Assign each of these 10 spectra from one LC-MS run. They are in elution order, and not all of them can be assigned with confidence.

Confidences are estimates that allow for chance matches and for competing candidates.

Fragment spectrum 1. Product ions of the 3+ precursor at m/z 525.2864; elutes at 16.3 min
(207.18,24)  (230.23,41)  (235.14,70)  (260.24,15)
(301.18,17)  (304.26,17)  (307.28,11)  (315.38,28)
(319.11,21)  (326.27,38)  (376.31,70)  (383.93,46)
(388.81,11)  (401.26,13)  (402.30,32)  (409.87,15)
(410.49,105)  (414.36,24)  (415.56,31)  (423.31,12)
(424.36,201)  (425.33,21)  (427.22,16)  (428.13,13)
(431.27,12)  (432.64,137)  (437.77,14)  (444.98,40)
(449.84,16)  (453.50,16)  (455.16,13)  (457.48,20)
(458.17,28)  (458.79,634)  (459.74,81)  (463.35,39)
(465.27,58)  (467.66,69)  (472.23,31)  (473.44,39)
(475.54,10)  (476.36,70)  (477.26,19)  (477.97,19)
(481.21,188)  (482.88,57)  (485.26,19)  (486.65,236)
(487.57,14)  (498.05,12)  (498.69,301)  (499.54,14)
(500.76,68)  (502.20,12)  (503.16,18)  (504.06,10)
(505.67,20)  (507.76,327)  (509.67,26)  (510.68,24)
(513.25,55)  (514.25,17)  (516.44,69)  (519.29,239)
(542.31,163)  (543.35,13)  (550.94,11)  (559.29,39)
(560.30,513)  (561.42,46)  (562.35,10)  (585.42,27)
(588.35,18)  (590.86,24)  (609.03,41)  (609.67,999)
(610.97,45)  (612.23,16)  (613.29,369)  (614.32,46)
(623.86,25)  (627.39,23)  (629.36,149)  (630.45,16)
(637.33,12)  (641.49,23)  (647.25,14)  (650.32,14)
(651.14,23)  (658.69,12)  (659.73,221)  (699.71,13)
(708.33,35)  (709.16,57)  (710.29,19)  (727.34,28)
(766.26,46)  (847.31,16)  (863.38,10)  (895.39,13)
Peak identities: 376.31 [y1 +K(tmt)]; 463.35 [y2 +S]; 560.30 [y3 +P]; 727.34 [y4 +S(ph)]; 432.64 [y5^2 +H]; 481.21 [y6^2 +P]; 414.36 [b2 +(tmt)-AL]; 542.31 [b3 +Q]; 613.29 [b4 +A]; 424.36 [b6^2 +PH]; 507.76 [b7^2 +S(ph)]; 629.36 [y4-98]; 458.79 [b7-98^2]; 498.69 [b7-18^2]; 519.29 [precursor-18^3]; 543.35 [b3 13C]; 561.42 [y3 13C]; 614.32 [b4 13C]; 630.45 [y4-98 13C]
ID: (tmt)-ALQAPHS(ph)PSK(tmt) - 99%

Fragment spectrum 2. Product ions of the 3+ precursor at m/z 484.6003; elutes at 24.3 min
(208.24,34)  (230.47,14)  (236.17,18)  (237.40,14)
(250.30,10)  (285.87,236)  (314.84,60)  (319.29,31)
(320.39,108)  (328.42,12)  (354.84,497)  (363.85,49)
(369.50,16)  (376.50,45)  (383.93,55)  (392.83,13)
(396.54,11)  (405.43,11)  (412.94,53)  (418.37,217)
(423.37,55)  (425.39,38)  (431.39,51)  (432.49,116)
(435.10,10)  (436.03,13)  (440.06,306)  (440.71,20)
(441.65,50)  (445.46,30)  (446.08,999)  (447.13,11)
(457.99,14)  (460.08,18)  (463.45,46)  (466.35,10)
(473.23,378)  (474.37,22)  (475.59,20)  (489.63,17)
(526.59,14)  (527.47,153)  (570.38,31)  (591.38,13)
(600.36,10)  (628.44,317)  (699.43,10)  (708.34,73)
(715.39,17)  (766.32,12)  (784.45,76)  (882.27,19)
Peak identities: 376.50 [y1 +K(tmt)]; 473.23 [y2 +P]; 570.38 [y3 +P]; 285.87 [y3^2]; 412.94 [y5^2 +SS(ph)]; 463.45 [y6^2 +T]; 527.47 [b3 +(tmt)-SPI]; 628.44 [b4 +T]; 314.84 [b4^2]; 320.39 [y4-98^2]; 363.85 [y5-98^2]; 784.45 [b6-98]; 474.37 [y2 13C]
ID: (tmt)-SPITSS(ph)PPK(tmt) - 98%

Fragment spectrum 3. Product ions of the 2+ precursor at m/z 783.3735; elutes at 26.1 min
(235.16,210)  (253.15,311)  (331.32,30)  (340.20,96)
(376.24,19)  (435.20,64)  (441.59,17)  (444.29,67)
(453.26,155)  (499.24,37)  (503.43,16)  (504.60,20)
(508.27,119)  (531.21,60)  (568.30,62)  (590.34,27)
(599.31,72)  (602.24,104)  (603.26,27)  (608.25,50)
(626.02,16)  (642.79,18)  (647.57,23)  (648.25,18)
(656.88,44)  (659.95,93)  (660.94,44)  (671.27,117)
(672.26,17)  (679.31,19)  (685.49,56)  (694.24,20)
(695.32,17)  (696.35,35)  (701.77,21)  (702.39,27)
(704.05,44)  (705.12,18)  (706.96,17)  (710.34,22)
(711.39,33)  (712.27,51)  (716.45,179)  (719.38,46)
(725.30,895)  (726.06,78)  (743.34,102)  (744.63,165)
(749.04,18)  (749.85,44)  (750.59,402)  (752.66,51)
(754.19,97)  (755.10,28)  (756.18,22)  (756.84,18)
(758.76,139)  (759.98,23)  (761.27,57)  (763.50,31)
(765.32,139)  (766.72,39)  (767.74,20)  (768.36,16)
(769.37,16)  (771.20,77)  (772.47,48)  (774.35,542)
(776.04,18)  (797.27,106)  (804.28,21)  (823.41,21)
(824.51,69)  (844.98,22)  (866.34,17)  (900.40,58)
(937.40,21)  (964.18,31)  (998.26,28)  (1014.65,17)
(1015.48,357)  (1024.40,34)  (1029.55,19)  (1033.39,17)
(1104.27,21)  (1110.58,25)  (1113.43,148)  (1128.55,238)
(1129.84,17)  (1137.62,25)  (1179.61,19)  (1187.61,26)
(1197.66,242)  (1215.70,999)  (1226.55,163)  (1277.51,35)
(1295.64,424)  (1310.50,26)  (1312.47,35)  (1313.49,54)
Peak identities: 253.15 [y2 +PH]; 340.20 [y3 +S]; 453.26 [y4 +L]; 568.30 [y5 +D]; 696.35 [y6 +Q]; 797.27 [y7 +T]; 331.32 [b1 +(tmt)-T]; 444.29 [b2 +L]; 531.21 [b3 +S]; 602.24 [b4 +A]; 1113.43 [b8]; 1226.55 [b9 +L]; 1313.49 [b10 +S]; 235.16 [y2-18]; 435.20 [y4-18]; 866.34 [y8-98]; 937.40 [y9-98]; 1024.40 [y10-98]; 1137.62 [y11-98]; 671.27 [b5-98]; 772.47 [b6-98]; 900.40 [b7-98]; 1015.48 [b8-98]; 1128.55 [b9-98]; 1215.70 [b10-98]; 1295.64 [b10-18]; 774.35 [precursor-18^2]; 603.26 [b4 13C]; 672.26 [b5-98 13C]
ID: (tmt)-TLSAS(ph)TQDLSPH - 98%

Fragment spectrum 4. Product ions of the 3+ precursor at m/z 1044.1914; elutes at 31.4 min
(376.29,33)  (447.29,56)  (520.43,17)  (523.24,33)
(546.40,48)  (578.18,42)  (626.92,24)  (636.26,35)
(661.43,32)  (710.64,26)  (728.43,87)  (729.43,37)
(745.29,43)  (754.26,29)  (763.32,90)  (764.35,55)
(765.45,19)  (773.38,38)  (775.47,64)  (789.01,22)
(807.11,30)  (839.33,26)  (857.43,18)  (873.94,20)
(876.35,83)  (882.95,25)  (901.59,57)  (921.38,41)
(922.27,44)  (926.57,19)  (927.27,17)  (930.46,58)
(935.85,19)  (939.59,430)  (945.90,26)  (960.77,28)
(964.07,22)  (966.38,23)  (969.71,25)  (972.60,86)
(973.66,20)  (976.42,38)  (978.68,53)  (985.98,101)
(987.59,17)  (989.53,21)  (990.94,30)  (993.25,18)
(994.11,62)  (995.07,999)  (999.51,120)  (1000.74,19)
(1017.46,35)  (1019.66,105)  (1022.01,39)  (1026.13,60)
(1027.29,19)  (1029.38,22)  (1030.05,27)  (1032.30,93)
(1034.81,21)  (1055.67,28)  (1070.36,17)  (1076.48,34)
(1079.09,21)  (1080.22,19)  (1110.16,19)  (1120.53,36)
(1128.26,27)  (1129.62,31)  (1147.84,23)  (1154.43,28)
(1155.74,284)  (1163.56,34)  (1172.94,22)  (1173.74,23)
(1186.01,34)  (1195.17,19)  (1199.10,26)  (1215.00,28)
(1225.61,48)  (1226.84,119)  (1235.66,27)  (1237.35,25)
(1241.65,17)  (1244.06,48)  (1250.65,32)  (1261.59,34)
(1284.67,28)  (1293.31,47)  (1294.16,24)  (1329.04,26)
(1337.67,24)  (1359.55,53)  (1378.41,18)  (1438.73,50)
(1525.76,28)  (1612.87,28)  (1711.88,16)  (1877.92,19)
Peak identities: 376.29 [y1 +K(tmt)]; 447.29 [y2 +A]; 546.40 [y3 +V]; 661.43 [y4 +D]; 775.47 [y5 +N]; 876.35 [y6 +T]; 989.53 [y7 +L]; 1250.65 [y10 +SSS]; 1337.67 [y11 +S]; 1438.73 [y12 +T]; 1525.76 [y13 +S]; 763.32 [y13^2]; 1612.87 [y14 +S]; 807.11 [y14^2]; 1877.92 [y17 +PPA]; 939.59 [y17^2]; 523.24 [b3 +(tmt)-GVH]; 773.38 [b5 +IH]; 901.59 [b6 +Q]; 972.60 [b7 +A]; 1128.26 [b21^2]; 1199.10 [y23-98^2]; 1155.74 [b10-98]; 626.92 [b11-98^2]; 1079.09 [b21-98^2]; 1129.62 [b22-98^2]; 1226.84 [b23-18^2]; 1244.06 [b24-98^2]; 1225.61 [a10]; 973.66 [b7 13C]
ID: (tmt)-GVHIHQAGGS(ph)PPASSTSSSSLTNDVAK(tmt) - 95%

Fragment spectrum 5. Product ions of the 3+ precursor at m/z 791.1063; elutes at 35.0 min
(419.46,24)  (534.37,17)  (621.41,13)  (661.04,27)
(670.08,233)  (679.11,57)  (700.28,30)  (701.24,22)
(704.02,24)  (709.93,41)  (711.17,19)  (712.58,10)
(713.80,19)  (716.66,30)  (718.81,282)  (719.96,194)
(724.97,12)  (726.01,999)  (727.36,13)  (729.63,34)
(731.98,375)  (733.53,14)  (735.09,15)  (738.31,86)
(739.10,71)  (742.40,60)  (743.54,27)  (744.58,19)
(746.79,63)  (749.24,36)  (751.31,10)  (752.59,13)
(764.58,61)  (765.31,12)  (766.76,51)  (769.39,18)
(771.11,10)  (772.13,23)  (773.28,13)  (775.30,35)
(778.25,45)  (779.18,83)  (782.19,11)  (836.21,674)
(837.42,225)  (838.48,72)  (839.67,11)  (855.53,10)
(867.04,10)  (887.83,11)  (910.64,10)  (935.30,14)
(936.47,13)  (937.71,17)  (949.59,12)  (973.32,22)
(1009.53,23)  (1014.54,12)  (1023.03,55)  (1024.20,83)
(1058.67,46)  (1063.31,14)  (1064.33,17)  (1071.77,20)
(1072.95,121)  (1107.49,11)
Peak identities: 718.81 [y9^2]; 973.32 [y14-98^2]; 419.46 [b6-98^2]; 670.08 [y9-98^2 or y8^2]
ID: (tmt)-VAVVRT(ph)PPK(tmt)S(ph)PSSAK(tmt) - 50%; else (tmt)-VAVVRTPPK(tmt)S(ph)PS(ph)SAK(tmt) - 35%; else (tmt)-VAVVRTPPK(tmt)S(ph)PSS(ph)AK(tmt) - 5%; else (tmt)-VAVVRT(ph)PPK(tmt)SPS(ph)SAK(tmt) - 5%

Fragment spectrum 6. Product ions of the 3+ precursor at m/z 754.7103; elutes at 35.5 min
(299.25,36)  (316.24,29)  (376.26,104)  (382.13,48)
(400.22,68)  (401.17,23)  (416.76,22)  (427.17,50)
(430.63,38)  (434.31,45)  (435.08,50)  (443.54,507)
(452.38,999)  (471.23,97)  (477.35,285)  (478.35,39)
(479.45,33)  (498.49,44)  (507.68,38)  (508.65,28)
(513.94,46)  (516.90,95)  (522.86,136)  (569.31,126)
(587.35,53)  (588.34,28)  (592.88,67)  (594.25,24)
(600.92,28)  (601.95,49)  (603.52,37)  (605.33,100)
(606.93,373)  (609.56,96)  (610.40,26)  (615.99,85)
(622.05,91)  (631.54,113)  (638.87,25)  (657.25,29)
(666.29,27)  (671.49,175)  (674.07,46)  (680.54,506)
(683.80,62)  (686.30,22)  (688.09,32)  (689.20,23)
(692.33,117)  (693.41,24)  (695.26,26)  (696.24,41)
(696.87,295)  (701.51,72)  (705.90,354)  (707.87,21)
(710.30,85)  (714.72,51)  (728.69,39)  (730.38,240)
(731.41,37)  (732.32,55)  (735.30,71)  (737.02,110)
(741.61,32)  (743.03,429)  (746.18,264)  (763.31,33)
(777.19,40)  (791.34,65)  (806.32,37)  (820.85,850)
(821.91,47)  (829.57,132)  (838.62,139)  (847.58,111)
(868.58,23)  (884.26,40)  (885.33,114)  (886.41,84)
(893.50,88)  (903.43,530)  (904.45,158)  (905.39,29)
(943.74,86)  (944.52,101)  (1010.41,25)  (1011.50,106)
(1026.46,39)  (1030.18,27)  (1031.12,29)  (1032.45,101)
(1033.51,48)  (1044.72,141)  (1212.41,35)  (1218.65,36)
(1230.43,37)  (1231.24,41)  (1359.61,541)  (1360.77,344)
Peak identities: 376.26 [y1 +K(tmt)]; 477.35 [y2 +T]; 605.33 [y3 +Q]; 692.33 [y4 +S]; 903.43 [y6 +PN]; 452.38 [y6^2]; 1032.45 [y7 +E]; 516.90 [y7^2]; 1218.65 [y8 +W]; 847.58 [y13^2]; 569.31 [b3 +(tmt)-GTT(ph)]; 666.29 [b4 +P]; 763.31 [b5 +P]; 1044.72 [b8 +PPS]; 522.86 [b8^2]; 615.99 [b9^2 +W]; 1359.61 [b10 +E]; 680.54 [b10^2]; 829.57 [b13^2 +PNS]; 893.50 [b14^2 +Q]; 943.74 [b15^2 +T]; 587.35 [y3-18]; 838.62 [y13-18^2]; 471.23 [b3-98]; 606.93 [b9-18^2]; 631.54 [b10-98^2]; 671.49 [b10-18^2]; 737.02 [b12-98^2]; 478.35 [y2 13C]; 693.41 [y4 13C]; 904.45 [y6 13C]; 1033.51 [y7 13C]; 1360.77 [b10 13C]
ID: (tmt)-GTT(ph)PPPPSWEPNSQTK(tmt) - 65%; else (tmt)-GT(ph)TPPPPSWEPNSQTK(tmt) - 30%

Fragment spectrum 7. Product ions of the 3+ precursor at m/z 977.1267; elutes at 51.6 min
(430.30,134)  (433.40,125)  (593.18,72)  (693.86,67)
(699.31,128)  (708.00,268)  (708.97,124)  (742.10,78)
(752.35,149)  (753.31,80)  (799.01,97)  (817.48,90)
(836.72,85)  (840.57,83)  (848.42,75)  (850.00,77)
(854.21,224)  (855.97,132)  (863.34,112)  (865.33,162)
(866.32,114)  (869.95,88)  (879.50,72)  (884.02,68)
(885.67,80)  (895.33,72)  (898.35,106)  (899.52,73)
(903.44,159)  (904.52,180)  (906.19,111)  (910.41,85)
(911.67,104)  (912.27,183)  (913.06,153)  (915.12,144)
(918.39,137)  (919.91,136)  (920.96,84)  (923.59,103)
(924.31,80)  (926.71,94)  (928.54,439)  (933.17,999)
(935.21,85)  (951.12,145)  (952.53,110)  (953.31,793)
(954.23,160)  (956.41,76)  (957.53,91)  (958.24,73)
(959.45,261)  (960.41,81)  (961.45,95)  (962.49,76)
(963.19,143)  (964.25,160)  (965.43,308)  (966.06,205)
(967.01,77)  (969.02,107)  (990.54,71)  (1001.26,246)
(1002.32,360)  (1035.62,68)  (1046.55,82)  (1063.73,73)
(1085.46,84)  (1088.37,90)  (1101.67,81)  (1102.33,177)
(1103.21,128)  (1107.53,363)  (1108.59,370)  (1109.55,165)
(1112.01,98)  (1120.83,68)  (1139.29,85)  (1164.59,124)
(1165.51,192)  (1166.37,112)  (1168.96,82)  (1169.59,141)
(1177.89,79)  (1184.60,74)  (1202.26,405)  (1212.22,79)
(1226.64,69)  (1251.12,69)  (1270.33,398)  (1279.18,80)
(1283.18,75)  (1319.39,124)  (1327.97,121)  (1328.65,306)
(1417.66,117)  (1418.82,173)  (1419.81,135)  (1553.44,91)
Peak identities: 593.18 [y5]; 1001.26 [y9]; 1102.33 [y10 +T]; 708.00 [y13^2 +PSQ]; 912.27 [y17^2]; 1202.26 [y22^2]; 430.30 [b2 +(tmt)-SL]; 752.35 [b5 +PPQ]; 1107.53 [b8 +LLE]; 1164.59 [b9 +G]; 965.43 [b16^2]; 1168.96 [b20^2]; 1226.64 [b21^2 +D]; 1270.33 [b22^2 +S]; 1327.97 [b23^2 +D]; 742.10 [y14-98^2]; 848.42 [b6-17]; 961.45 [b7-17]; 1417.66 [b12-98]; 1177.89 [b21-98^2]; 865.33 [b6 or b15-98^2]; 753.31 [b5 13C]; 1103.21 [y10 13C]
ID: (tmt)-SLPPQLLEGPSS(ph)PSQTPSSHDSDTR - 65%; else (tmt)-SLPPQLLEGPSSPS(ph)QTPSSHDSDTR - 15%; else (tmt)-SLPPQLLEGPS(ph)SPSQTPSSHDSDTR - 10%; else (tmt)-SLPPQLLEGPSSPSQT(ph)PSSHDSDTR - 5%

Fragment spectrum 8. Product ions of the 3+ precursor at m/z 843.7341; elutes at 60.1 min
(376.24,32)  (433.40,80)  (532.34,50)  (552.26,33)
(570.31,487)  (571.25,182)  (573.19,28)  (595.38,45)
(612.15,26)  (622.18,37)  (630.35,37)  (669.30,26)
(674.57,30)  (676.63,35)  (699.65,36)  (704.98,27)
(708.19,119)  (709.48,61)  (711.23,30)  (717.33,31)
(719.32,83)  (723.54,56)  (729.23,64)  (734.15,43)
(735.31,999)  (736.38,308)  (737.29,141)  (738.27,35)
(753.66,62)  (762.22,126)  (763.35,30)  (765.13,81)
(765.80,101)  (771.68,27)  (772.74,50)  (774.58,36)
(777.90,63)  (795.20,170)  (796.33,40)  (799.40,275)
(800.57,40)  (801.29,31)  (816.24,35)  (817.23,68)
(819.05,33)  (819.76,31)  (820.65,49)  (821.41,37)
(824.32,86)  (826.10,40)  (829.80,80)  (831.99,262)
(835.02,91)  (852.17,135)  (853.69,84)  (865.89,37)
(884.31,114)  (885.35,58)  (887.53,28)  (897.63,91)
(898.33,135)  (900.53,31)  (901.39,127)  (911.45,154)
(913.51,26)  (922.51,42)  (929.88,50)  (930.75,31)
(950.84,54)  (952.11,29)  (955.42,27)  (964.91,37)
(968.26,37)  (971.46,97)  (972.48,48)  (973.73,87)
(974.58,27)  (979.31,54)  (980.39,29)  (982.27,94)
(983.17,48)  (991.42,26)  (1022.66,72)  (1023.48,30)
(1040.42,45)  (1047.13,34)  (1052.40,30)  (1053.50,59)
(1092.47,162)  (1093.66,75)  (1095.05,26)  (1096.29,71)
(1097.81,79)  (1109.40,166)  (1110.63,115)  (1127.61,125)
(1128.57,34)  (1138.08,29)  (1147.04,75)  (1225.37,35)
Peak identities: 376.24 [y4]; 570.31 [y6 +PP]; 824.32 [y8 +SS(ph)]; 982.27 [y10 +AS]; 719.32 [y15^2]; 898.33 [y18^2 +PPY]; 735.31 [b5]; 1092.47 [b8 +PPY]; 853.69 [b15^2]; 884.31 [y10-98]; 971.46 [b17-18^2]; 901.39 [a7]; 911.45 [y9 or b7-18]; 571.25 [y6 13C]; 736.38 [b5 13C]; 885.35 [y10-98 13C]; 983.17 [y10 13C]; 1093.66 [b8 13C]
ID: (tmt)-SMSSIPPYPASSLASSS(ph)PPGSGR - 95%

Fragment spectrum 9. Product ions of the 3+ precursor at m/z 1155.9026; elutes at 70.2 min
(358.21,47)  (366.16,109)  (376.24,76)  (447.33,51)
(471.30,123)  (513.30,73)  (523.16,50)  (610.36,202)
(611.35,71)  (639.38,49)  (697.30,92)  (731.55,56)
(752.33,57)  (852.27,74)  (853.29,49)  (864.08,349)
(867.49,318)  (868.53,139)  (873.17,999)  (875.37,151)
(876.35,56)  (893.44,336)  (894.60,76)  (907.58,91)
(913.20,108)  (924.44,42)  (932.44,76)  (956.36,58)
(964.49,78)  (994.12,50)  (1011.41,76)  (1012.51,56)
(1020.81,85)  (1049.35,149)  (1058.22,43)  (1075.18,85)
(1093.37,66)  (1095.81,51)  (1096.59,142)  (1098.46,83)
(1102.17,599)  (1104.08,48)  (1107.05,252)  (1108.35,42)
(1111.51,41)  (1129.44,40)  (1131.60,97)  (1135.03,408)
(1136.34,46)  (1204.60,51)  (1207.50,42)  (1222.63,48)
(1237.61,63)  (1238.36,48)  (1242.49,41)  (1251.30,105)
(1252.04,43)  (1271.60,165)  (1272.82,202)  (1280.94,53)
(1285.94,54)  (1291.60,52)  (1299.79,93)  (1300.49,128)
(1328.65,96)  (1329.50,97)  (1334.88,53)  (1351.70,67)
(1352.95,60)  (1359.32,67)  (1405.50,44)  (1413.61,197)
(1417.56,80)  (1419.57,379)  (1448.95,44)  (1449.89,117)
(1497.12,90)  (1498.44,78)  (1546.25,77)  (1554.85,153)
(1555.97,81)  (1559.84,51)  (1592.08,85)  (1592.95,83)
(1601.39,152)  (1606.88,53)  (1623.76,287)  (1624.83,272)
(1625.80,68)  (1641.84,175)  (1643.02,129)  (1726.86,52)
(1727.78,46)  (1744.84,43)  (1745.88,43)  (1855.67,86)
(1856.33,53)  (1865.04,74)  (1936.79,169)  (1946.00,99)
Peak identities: 376.24 [y1 +K(tmt)]; 513.30 [y2 +H]; 610.36 [y3 +P]; 697.30 [y4 +S]; 893.44 [y6 +PV]; 447.33 [y6^2]; 964.49 [y7 +A]; 1351.70 [y10 +EEE]; 1744.84 [y14]; 873.17 [y14^2]; 956.36 [y15^2 +S(ph)]; 1098.46 [y18^2 +GPE]; 1300.49 [y22^2]; 1449.89 [y25^2 +ALD]; 471.30 [b2 +(tmt)-QL]; 639.38 [b4 +PA]; 752.33 [b5 +L]; 867.49 [b6 +D]; 924.44 [b7 +G]; 1328.65 [b11]; 994.12 [b17^2]; 1058.22 [b18^2 +Q]; 1204.60 [y9-18]; 1726.86 [y14-18]; 864.08 [y14-18^2]; 1623.76 [b14-98]; 1419.57 [b25-18^2]; 1497.12 [b27-98^2]; 1096.59 [a9]; 907.58 [y15-98^2 or b7-17]; 1020.81 [y16^2 or y17-98^2]; 1251.30 [y22-98^2 or b21^2]; 1271.60 [y21^2 or b10]; 1554.85 [y27^2 or b13]; 868.53 [b6 13C]; 894.60 [y6 13C]; 1329.50 [b11 13C]; 1624.83 [b14-98 13C]; 1727.78 [y14-18 13C]; 1745.88 [y14 13C]
ID: (tmt)-QLPALDGSLM(ox)GPES(ph)PPAQEEEAPVSPHK(tmt) - 98%

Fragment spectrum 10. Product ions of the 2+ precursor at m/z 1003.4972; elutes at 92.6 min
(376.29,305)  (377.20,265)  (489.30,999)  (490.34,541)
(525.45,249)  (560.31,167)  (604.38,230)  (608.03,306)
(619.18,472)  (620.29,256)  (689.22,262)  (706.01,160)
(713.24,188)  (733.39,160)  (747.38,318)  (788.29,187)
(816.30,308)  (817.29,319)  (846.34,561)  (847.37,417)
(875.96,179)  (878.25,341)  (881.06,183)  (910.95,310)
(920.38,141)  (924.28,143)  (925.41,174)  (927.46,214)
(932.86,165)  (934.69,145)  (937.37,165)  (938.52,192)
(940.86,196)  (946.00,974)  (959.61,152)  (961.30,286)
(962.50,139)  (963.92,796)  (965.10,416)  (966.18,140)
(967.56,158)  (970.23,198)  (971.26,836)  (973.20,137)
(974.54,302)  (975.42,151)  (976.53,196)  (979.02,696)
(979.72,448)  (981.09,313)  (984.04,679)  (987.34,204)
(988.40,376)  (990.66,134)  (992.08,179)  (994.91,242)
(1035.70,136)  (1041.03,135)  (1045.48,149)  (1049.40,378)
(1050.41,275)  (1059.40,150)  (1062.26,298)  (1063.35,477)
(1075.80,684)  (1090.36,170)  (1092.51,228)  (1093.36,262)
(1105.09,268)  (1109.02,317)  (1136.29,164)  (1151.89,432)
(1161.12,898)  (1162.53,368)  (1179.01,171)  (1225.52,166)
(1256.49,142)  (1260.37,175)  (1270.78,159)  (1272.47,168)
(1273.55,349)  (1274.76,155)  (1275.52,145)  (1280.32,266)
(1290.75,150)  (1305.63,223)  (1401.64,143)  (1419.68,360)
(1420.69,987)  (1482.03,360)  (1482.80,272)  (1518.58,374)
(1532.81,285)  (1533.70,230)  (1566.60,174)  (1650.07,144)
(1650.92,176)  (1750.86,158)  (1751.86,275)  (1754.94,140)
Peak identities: 376.29 [y1 +K(tmt)]; 489.30 [y2 +L]; 604.38 [y3 +D]; 733.39 [y4 +E]; 846.34 [y5 +I]; 961.30 [y6 +D]; 1092.51 [y7 +M]; 619.18 [b3 +(tmt)-FLE]; 747.38 [b4 +Q]; 1045.48 [b6 +S(ph)M]; 1273.55 [b8 +DI]; 816.30 [b5-98]; 1256.49 [b8-17]; 1419.68 [b10-98]; 1532.81 [b11-98]; 620.29 [b3 13C]; 962.50 [y6 13C]; 1533.70 [b11-98 13C]
ID: (tmt)-FLEQS(ph)MDIEDLK(tmt) - 99%

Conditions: Sample: Homo sapiens. Experimental condition: strain: HEK293T; material: cells; extract: phosphopeptide enrichment (Fe-NTA); fraction: 6. The protease used was trypsin. The peptide ions were fragmented by CID; the mass spectrometer was Orbitrap Fusion Lumos. Fragment m/z values are accurate only to about 0.5.